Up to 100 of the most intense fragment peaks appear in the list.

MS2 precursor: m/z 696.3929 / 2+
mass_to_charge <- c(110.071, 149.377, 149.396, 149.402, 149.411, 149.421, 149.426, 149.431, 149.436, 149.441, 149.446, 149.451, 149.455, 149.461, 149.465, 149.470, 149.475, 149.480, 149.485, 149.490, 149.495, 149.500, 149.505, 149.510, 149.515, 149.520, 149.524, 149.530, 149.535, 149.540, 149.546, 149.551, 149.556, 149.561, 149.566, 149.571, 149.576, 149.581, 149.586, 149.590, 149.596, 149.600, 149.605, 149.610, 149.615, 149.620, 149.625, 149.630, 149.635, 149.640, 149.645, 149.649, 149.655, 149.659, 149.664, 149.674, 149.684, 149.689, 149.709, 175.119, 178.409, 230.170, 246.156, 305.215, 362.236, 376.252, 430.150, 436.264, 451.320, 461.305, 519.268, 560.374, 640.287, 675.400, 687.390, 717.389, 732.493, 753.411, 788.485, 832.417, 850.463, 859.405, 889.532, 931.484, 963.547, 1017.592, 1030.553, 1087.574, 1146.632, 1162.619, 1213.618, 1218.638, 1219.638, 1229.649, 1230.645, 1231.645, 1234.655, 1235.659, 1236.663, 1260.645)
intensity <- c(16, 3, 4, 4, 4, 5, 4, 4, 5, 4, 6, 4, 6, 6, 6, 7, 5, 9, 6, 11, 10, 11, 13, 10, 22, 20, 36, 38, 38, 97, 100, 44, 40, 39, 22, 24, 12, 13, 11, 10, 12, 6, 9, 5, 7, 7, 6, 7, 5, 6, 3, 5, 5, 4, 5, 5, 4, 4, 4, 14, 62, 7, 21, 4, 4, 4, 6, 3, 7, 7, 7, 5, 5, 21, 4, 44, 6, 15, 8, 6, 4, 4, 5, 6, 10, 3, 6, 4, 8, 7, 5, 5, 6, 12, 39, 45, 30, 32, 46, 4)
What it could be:
  (tmtpro)-GVVDLTQEAR: good, 90%
Formula: C53[13C]7H103N15[15N]2O20; Calculated monoisotopic mass: 1390.7741 Da; Mass error: -2.0 ppm; Matched intensity: 12%; Backbone bonds with an ion: 9 of 9; From protein: Trinucleotide repeat-containing gene 18 protein (TNRC18, O15417); Protein positions: 237-246; Protein's organism: Homo sapiens; Precursor neutral mass: 1390.771 Da
Matched peaks: 175.119: y1+ | 246.156: y2+ | 305.215: whole tag | 362.236: b1+ | 461.305: b2+ | 560.374: b3+ | 675.400: b4+ | 687.390: prec-H2O++ | 717.389: y6+ | 788.485: b5+ | 832.417: y7+ | 889.532: b6+ | 931.484: y8+ | 1017.592: b7+ | 1030.553: y9+ | 1146.632: b8+

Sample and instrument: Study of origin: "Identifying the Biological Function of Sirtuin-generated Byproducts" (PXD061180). Species: Homo sapiens. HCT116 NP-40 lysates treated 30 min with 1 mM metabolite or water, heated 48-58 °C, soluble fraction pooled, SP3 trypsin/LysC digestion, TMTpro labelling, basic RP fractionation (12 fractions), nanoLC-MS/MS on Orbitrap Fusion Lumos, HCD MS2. Experimental condition: strain: HCT116; material: cell lysate; extract: soluble fraction after 48-58 °C heat gradient; multiplexed treatments: water control, O-acetyl-ADP-ribose, ADP-ribose, nicotinamide, NAD, AMP (1 mM each). Peptides were produced with trypsin as the protease. Spectra from Orbitrap Fusion Lumos, fragmentation method HCD.